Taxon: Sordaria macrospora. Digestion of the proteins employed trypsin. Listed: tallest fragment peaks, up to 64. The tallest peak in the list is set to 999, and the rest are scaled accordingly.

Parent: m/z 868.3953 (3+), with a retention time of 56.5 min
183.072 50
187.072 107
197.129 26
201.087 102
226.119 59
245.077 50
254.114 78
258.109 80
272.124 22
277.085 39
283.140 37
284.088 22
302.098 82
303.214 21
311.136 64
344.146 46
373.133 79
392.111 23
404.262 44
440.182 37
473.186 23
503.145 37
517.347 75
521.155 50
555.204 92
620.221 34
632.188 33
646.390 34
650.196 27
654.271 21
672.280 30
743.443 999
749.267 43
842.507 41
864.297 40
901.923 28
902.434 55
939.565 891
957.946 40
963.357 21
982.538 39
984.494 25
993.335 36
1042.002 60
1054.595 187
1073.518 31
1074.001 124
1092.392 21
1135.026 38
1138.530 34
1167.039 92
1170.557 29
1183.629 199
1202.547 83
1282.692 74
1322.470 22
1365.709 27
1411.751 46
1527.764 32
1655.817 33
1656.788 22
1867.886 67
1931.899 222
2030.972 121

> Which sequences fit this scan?
#1 EAAGEDVEM[+15.9949]EDEVEDPVPELTKR [99%]

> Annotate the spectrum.
187.072  int. GE
197.129  int. PV
201.087  b2
245.077  int. ED
254.114  b3-H2O
258.109  int. AGE
272.124  b3
277.085  int. EM[+15.9949]
284.088  int. GED-H2O
302.098  int. GED
303.214  y2
311.136  b4-H2O
344.146  int. EDV
373.133  int. AGED
392.111  int. M[+15.9949]ED
404.262  y3
440.182  b5-H2O
473.186  int. EDVE
517.347  y4
521.155  int. EM[+15.9949]ED
555.204  b6-H2O
646.390  y5
654.271  b7-H2O
672.280  b7
743.443  y6
842.507  y7
901.923  y15++
939.565  y8
957.946  y16-NH3++
1054.595  y9
1183.629  y10
1282.692  y11
1411.751  y12
1655.817  y14
1867.886  y16-CH4SO
1931.899  y16
2030.972  y17